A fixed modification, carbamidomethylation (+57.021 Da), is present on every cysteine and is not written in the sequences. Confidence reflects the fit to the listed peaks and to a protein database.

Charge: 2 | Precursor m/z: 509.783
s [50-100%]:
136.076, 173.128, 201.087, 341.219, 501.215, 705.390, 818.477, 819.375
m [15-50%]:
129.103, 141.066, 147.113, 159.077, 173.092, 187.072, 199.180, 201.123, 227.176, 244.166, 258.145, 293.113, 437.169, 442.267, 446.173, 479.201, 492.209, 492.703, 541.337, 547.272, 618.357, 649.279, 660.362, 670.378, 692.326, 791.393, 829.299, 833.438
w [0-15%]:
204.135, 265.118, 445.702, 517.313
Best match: AEISTTQLR, very high
Mods: none; Calculated mass: 1017.5455 Da; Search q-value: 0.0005; From protein: Protein WWC2 (Wwc2, Q6NXJ0); Residues: 166-174; Protein's organism: Mus musculus
Fragment assignments:
173.092	a2+
201.087	b2+
517.313	y4+
618.357	y5+
705.390	y6+
818.477	y7+
Another precursor seems to contribute: GEYEVTPPK, 2+, precursor 510.26. Ions: y1+ 147.113, b2+ 187.072, y2+ 244.166, y3+ 341.219, y4+ 442.267, y5+ 541.337, y6+ 670.378, y7+ 833.438

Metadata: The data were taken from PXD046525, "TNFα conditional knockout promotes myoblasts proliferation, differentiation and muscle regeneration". Organism of origin: Mus musculus. Sample conditions: material: primary myoblasts; genotype: floxed control (Tnf flox); time: 2 days differentiation; extract: cytoplasmic protein fraction. The protease used was trypsin. Spectra from Orbitrap Exploris 480, fragmentation method HCD.